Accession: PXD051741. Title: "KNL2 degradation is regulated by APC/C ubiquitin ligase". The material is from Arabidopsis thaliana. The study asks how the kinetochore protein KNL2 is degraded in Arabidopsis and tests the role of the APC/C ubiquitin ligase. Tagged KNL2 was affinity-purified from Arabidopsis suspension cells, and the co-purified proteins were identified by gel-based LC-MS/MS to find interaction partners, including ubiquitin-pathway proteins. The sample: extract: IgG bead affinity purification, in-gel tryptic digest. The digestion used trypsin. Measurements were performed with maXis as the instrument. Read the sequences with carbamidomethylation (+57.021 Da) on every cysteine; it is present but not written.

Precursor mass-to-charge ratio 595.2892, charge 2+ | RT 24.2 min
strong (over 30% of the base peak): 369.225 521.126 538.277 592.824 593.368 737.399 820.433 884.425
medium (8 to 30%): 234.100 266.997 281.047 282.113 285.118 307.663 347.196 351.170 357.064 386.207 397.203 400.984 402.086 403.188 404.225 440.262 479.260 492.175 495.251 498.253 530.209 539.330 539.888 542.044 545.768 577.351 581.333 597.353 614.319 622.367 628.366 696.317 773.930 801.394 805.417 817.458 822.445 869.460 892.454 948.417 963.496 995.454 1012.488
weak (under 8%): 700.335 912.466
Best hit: LQM(+15.99)DM(+15.99)VAPPR
Conf.: 99%
Elemental formula: C49H84N14O16S2
Monoisotopic mass: 1188.5631 Da
Precursor mass error: +0.6 ppm
Backbone bonds with an ion: 4 of 9
Stretches of unproven order: L1-M3, D4-M5, P8-R10
Matched peaks: 369.225 y3 +PPR | 440.262 y4 +A | 539.330 y5 +V | 801.394 y7 +DM(+15.99) | 622.367 y6-CH4SO | 737.399 y7-CH4SO | 884.425 y8-CH4SO | 1012.488 y9-CH4SO